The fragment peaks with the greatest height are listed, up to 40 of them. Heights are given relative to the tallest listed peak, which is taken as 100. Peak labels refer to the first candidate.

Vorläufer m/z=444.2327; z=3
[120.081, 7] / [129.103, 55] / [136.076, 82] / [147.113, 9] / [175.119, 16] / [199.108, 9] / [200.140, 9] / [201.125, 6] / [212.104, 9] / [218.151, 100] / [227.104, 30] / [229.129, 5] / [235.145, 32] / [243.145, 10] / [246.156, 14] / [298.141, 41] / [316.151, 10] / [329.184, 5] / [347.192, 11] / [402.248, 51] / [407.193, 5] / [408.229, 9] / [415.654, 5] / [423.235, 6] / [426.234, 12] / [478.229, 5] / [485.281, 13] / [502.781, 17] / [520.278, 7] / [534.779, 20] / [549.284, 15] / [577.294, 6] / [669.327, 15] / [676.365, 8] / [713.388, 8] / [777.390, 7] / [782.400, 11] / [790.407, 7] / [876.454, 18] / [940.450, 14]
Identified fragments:
175.119	y1 +R
246.156	y2 +A
402.248	y4 +GV
549.284	y5 +M[Oxidation]
777.390	y7 +DL
940.450	y8 +Y
534.779	y9^2 +K
669.327	b5
782.400	b6 +L
229.129	y2-NH3
485.281	y5-CH4SO
876.454	y8-CH4SO
502.781	y9-CH4SO^2
235.145	a2
407.193	int(KYD)
520.278	int(KYDL)
136.076	Imm-Y
Interpretation: YVKYDLM[Oxidation]GVAR
Confidence: confident, 99%
Monoisotopic mass: 1329.6751 Da
Share of listed intensity explained: 48%
Cleavages seen: 8 of 10
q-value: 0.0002
Protein match: Adenylyl-sulfate reductase (DEACI_0465, A0A8S0XAH9)
Residues: 81-91
Residues the ladder does not order: Y1-V2, G8-V9

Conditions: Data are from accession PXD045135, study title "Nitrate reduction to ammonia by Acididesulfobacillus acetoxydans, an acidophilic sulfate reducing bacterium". The sample originates from Acididesulfobacillus acetoxydans. Proteins were proteolysed with trypsin. MS/MS on Orbitrap Exploris 480, fragmentation by HCD.